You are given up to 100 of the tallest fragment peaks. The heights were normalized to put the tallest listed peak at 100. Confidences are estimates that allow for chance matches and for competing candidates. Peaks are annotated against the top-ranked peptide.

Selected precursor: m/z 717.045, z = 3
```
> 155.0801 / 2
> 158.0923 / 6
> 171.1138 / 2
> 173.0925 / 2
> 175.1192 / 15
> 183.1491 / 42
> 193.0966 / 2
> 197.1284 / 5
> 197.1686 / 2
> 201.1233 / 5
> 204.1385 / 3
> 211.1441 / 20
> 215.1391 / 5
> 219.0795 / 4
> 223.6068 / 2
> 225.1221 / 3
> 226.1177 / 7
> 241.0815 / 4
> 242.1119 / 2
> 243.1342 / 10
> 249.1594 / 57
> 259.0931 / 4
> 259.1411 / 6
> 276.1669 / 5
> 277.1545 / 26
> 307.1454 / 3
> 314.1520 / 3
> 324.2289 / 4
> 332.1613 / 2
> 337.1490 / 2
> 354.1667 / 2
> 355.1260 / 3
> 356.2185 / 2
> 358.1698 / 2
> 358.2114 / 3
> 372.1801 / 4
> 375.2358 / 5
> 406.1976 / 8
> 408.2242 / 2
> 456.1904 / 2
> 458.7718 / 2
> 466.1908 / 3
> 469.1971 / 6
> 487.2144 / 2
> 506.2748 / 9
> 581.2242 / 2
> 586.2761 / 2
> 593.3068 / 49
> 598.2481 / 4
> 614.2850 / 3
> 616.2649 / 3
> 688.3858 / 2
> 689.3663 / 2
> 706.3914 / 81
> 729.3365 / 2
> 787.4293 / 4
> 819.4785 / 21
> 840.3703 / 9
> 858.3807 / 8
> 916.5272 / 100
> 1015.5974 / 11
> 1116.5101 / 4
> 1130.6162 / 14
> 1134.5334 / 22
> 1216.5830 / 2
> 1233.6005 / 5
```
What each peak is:
175.1192 y1
276.1669 y2
375.2358 y3
506.2748 y4
593.3068 y5
706.3914 y6
819.4785 y7
916.5272 y8
458.7718 y8^2
1015.5974 y9
1130.6162 y10
277.1545 b2
406.1976 b3
1134.5334 b9
1233.6005 b10
158.0923 y1-NH3
358.2114 y3-NH3
688.3858 y6-H2O
689.3663 y6-NH3
259.1411 b2-H2O
1216.5830 b10-NH3
249.1594 a2
183.1491 int(PI-CO)
197.1284 int(VP)
201.1233 int(IS)
211.1441 int(PI)
215.1391 int(LE-CO)
219.0795 int(SM)
225.1221 int(LE-H2O)
241.0815 int(EE-H2O)
243.1342 int(LE)
259.0931 int(EE)
314.1520 int(ISM-H2O)
324.2289 int(PII)
332.1613 int(ISM)
356.2185 int(LEL)
358.1698 int(NKD)
487.2144 int(ENKD)
Ranking:
1. YLELEENKDVPIISMVTR, secure, 99%
Modified residues: none
Molecular formula: C95H157N23O31S
Theoretical neutral mass: 2148.1137 Da
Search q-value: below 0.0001
Protein match: Glycogen synthase (glgA, A0A0B6AX01)
Position in protein: 281-298
Organism: Priestia megaterium

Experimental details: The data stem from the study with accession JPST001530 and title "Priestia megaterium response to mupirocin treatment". Taxonomy: Priestia megaterium NBRC 15308 = ATCC 14581. The protein sample was treated with trypsin for digestion. Mass spectrometer used: Q Exactive.